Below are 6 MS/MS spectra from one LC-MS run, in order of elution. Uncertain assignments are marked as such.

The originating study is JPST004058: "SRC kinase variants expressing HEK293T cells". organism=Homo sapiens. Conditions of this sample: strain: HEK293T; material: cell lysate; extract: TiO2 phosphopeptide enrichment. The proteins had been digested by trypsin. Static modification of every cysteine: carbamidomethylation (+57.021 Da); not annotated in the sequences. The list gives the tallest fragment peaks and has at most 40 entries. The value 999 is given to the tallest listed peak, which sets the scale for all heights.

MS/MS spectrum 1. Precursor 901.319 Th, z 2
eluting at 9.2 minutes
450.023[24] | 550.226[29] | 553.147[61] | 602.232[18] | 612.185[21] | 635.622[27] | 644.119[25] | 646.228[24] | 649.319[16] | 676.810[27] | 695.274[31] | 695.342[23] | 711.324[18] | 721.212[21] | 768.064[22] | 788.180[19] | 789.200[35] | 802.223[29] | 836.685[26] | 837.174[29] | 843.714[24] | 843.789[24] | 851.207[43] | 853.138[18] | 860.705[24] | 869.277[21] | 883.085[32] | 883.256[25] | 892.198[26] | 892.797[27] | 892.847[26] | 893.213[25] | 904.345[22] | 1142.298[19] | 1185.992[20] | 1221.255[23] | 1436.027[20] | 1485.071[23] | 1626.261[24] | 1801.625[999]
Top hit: DY(+79.97)GHSSSRDDY(+79.97)PSR, probability 0.50 or DY(+79.97)GHSSSRDDYPS(+79.97)R, probability 0.05 or none of these, probability 0.45
The fragments leave the site open.
Peak assignments, taking the likeliest candidate:
  553.15 b4
  602.23 y4
  843.79 y13++
  892.80 precursor-NH3++
  1801.63 precursor

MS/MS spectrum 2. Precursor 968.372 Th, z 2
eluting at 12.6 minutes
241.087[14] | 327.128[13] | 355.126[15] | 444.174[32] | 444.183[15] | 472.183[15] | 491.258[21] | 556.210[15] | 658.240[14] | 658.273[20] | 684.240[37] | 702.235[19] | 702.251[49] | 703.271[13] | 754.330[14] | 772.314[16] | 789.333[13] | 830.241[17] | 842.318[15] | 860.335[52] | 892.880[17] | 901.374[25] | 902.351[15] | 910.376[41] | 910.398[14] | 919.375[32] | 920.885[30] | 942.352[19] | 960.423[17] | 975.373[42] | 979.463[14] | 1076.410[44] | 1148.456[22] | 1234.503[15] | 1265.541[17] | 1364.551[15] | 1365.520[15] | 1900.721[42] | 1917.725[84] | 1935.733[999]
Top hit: EGGEAEESATDTTS(+79.97)ETNK, probability 0.60 or EGGEAEESATDTTSET(+79.97)NK, probability 0.20 or EGGEAEESATDT(+79.97)TSETNK, probability 0.05 or EGGEAEESATDTT(+79.97)SETNK, probability 0.05
The fragments leave the site open.
Peak assignments, taking the likeliest candidate:
  355.13 b4-H2O
  444.17 b5
  491.26 y4
  658.24 y5
  684.24 b7-H2O
  702.25 b7
  842.32 b9-H2O
  860.34 b9
  919.38 precursor-H3PO4++
  975.37 y8
  1076.41 b11
  1234.50 y11
  1265.54 y12-H3PO4

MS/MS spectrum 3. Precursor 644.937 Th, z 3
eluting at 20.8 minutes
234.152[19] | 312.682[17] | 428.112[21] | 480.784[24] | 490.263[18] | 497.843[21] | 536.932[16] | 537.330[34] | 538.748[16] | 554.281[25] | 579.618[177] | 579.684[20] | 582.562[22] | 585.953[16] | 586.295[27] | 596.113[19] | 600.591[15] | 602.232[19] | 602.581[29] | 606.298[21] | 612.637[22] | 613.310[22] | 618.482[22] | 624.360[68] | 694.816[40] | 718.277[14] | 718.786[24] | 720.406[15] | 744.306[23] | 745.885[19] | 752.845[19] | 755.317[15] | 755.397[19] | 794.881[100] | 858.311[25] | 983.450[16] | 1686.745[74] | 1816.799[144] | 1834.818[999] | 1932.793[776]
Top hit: DMSLKDS(+79.97)GS(+79.97)DLSHRPK, probability 0.75 or DMS(+79.97)LKDSGS(+79.97)DLSHRPK, probability 0.15
The fragments leave the site open.
Peak assignments, taking the likeliest candidate:
  312.68 y5++
  537.33 y4
  538.75 y9++
  624.36 y5
  694.82 y12-H3PO4++
  718.28 b13-H3PO4++
  718.79 b13-H3PO4++ isotope
  720.41 y6-NH3
  794.88 y14-H3PO4++
  1686.75 y14
  1932.79 precursor

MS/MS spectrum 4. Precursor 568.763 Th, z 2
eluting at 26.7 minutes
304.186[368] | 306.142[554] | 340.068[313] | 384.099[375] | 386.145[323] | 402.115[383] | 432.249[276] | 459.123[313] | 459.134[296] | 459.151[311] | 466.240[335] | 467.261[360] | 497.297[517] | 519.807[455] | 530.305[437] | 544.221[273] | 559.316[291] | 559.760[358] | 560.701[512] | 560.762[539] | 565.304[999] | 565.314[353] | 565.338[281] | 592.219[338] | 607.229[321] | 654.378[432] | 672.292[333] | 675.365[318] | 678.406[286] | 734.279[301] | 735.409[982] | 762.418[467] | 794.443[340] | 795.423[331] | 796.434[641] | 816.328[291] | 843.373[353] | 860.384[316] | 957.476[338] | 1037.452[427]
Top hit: GTY(+79.97)GIVYAGR, probability 0.85 or none of these, probability 0.15
Peak assignments:
  384.10 b3-H2O
  459.12 b4
  466.24 y4
  559.76 precursor-H2O++
  565.31 y5
  678.41 y6
  735.41 y7
  816.33 b7-H2O

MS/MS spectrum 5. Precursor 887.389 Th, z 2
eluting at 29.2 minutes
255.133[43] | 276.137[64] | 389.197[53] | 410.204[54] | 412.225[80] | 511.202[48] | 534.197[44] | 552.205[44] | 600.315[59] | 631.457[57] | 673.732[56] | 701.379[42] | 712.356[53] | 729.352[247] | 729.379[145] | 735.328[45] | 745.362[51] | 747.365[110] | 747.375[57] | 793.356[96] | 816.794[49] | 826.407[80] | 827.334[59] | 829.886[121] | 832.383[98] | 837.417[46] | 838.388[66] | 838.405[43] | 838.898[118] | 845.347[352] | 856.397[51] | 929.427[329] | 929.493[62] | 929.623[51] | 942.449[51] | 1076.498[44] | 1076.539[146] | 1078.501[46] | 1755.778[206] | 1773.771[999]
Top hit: TSSLT(+79.97)QFPPSQSEER, probability 0.65 or TSS(+79.97)LTQFPPSQSEER, probability 0.15 or TS(+79.97)SLTQFPPSQSEER, probability 0.05 or none of these, probability 0.15
The fragments leave the site open.
Peak assignments, taking the likeliest candidate:
  389.20 b4
  410.20 internal-PPSQ
  552.21 b5-H2O
  735.33 y6
  747.37 b7-H3PO4
  793.36 y13++
  827.33 b7-H2O
  832.38 y7
  838.41 precursor-H3PO4++
  845.35 b7
  929.43 y8
  1076.50 y9
  1773.77 precursor

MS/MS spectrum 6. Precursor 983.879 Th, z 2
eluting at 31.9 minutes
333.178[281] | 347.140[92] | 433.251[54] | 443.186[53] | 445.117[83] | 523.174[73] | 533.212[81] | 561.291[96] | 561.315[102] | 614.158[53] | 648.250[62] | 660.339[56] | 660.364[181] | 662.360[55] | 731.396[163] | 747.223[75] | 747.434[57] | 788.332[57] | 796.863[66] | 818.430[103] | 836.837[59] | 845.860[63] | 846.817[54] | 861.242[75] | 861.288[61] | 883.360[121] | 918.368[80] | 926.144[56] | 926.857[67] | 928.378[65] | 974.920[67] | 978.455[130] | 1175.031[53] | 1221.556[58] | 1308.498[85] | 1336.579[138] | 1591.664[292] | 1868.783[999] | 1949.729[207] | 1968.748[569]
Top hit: NYS(+79.97)WDDQCSAVEVGEK, probability 0.99
Peak assignments:
  333.18 y3
  347.14 b3-H3PO4
  445.12 b3
  533.21 b4-H3PO4
  561.29 y5
  614.16 b4-NH3
  648.25 b5-H3PO4
  660.36 y6
  731.40 y7
  818.43 y8
  861.24 b6
  918.37 y15-NH3++
  926.86 y15++
  978.46 y9
  1221.56 y11
  1308.50 b11-H3PO4
  1336.58 y12
  1591.66 y14-H3PO4